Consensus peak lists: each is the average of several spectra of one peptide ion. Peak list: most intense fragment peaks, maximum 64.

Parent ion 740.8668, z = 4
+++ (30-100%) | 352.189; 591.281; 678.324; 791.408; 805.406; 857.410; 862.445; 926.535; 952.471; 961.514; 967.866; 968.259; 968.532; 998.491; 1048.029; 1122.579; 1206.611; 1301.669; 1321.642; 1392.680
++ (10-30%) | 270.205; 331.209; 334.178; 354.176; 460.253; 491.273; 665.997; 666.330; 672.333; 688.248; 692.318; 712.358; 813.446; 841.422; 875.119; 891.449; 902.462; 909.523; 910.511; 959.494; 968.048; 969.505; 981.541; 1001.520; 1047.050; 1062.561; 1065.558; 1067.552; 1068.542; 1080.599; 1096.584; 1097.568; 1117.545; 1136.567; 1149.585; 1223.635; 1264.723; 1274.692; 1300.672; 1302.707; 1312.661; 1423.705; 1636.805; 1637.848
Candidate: PAAVTSANPQQATAM[Oxidation]LADGSTVALSMEGVR
Confidence in the match: very strong
Modifications: oxidation on M15; Share of listed intensity explained: 32%; Bond coverage: 13 of 29; Species: Escherichia coli
Annotation: 331.209 -> y3+; 354.176 -> internal PQQ; 460.253 -> y4+; 678.324 -> y6+; 712.358 -> b8+; 791.408 -> y7+; 862.445 -> y8+; 961.514 -> y9+; 1062.561 -> y10+; 1136.567 -> b12+; 1149.585 -> y11+; 1206.611 -> y12+; 1321.642 -> y13+; 1392.680 -> y14+

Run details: The biological material was derived from Escherichia coli. The method of fragmentation was HCD.